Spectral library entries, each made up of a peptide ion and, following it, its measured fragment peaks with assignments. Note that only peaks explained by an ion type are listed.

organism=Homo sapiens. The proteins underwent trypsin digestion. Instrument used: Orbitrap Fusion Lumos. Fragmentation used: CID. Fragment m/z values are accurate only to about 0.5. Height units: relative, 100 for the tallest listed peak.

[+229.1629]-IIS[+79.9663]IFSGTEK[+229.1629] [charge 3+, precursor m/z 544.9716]
506.25,100 y7(2+)
538.90,65 prec-H2O(3+)
366.74,36 y5-H2O(2+)
376.23,34 y1
620.32,25 b9-H2O(2+)
883.55,20 b5
505.29,16 y2
564.79,14 b8(2+)
629.32,13 b9(2+)
485.84,12 b6(2+)
645.28,10 y4-H2O
732.39,9 y5-H2O
440.18,8 y6-H2O(2+)
638.36,8 b4-H3PO4
442.37,8 b5(2+)
436.87,7 b6-H3PO4(2+)
952.53,6 b6-H2O
555.71,6 b8-H2O(2+)
606.46,5 y3
663.26,5 y4
970.52,4 b6
456.51,4 b2
Certainty: high

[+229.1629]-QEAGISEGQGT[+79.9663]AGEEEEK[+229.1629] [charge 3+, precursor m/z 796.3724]
670.82,100 b12-H3PO4(2+)
949.38,77 y6
728.29,70 b5
505.30,38 y2
635.38,37 b11-H3PO4(2+)
634.30,36 y3
376.30,33 y1
787.00,32 y12(2+)
944.34,31 b7
722.20,26 y11(2+)
1129.51,22 b9
699.40,20 b13-H3PO4(2+)
830.38,16 y13(2+)
729.37,15 b5 iso1
615.27,14 b4
Certainty: high

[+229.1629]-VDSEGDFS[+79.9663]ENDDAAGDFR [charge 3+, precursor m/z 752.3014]
494.17,100 y4
832.36,92 b6
565.25,86 y5
796.84,80 b13-H3PO4(2+)
322.22,79 y2
845.82,77 b13(2+)
881.28,69 b14(2+)
589.27,69 b9-H3PO4(2+)
761.31,55 b12-H3PO4(2+)
909.62,52 b15(2+)
979.35,47 b7
636.18,41 y6
646.22,37 b10-H3PO4(2+)
866.21,36 y8
663.33,28 y12-H3PO4(2+)
918.35,27 b16-H3PO4(2+)
660.28,26 b4
810.22,26 b12(2+)
637.34,21 y6 iso1
638.88,20 y11(2+)
872.53,19 b14-H2O(2+)
566.26,14 y5 iso1
490.32,14 b7(2+) or y9(2+)
1040.92,14 b17(2+)
437.16,13 y3
801.42,12 b12-H2O(2+)
Certainty: high

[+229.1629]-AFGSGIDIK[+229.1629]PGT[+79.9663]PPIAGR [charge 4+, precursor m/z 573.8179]
674.37,100 b9(2+)
473.26,70 y9(2+)
765.90,37 y12(2+)
945.30,30 y9
649.27,27 b5
651.72,23 y10(2+)
381.77,15 b6(2+)
610.29,11 y6
495.70,10 b8(2+)
510.95,10 y12(3+)
877.23,9 b7
708.25,8 y11(2+)
792.93,8 b12-H3PO4(2+)
762.24,6 b6
305.66,6 y6(2+)
847.29,4 y9-H3PO4
430.22,4 b2-H2O
347.09,4 y7-H3PO4(2+)
513.12,3 y5
650.35,3 b5 iso1
Certainty: high